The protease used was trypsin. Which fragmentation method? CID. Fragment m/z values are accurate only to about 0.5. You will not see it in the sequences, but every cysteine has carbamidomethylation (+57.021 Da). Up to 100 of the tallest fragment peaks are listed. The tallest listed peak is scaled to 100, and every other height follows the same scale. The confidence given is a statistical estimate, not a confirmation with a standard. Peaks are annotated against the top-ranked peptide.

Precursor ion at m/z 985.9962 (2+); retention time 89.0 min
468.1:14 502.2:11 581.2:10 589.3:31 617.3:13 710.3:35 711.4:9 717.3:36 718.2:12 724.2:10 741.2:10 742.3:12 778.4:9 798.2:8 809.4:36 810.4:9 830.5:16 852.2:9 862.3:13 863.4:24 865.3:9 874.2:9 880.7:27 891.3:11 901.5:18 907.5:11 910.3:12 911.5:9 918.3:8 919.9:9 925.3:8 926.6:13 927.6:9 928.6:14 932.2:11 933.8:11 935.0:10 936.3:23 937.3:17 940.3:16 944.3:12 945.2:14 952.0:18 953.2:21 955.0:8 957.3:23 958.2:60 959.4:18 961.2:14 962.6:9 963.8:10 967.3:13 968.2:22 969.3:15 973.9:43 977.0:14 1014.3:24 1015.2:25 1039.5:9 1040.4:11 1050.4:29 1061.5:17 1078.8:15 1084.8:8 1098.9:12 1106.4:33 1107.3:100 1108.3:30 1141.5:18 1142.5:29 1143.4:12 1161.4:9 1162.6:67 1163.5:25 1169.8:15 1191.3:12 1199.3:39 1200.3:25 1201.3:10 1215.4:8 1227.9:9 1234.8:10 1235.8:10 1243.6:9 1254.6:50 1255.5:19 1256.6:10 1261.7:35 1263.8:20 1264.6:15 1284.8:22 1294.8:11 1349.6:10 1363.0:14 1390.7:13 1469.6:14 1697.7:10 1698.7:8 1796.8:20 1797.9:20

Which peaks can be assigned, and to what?
y4	502.2
y5	589.3
y6	717.3
y7	830.5
y8	901.5
y9	1061.5
y10	1162.6
y11	1261.7
y12	1390.7
b4	468.1
b5	581.2
b6	710.3
b7	809.4
b10	1141.5
b11	1254.6
b13	1469.6
b16	1796.8
y11-H2O	1243.6
prec-H2O^2	977.0
b6 M+1	711.4
y6 M+1	718.2
b7 M+1	810.4
y10 M+1	1163.5
b11 M+1	1255.5
b16 M+1	1797.9

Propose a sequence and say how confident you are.
(pyro)-QLQDLEVTCALQSDLVR, probability 99%

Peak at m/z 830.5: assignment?
Ion y7 is the peak at m/z 830.5: the last 7 residues (LQSDLVR), charge 1+.